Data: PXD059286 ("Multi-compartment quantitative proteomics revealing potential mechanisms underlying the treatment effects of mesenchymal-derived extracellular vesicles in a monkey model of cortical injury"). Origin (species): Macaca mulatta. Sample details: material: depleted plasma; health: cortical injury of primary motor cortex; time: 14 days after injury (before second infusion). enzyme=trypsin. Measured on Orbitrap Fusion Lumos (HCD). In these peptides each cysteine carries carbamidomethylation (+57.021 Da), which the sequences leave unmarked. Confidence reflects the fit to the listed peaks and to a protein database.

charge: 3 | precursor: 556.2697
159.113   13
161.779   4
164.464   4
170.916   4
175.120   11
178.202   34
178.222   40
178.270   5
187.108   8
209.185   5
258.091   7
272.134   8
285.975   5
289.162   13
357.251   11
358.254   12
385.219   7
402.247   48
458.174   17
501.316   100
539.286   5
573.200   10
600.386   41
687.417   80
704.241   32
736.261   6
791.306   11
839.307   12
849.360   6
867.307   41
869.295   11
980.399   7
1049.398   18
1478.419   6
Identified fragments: internal SV-CO 159.11; y1 175.12; internal SV 187.11; internal PC 258.09; y2-NH3 272.13; y2 289.16; y3-NH3 385.22; y3 402.25; internal PCAE 458.17; y4 501.32; internal PCAED 573.20; y5 600.39; y6 687.42; b6 704.24; internal PCAEDY 736.26; a7 839.31; b7 867.31; b8 980.40
Likeliest peptide: MPCAEDYLSVVLNR
Confidence: high, 99%
Elemental formula: C71H115N19O23S2
Calculated monoisotopic mass: 1665.7855 Da
Error: +1.1 ppm
Explained intensity: 72%
Backbone bonds with an ion: 8 of 13
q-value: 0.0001
Observed mass: 1665.787 Da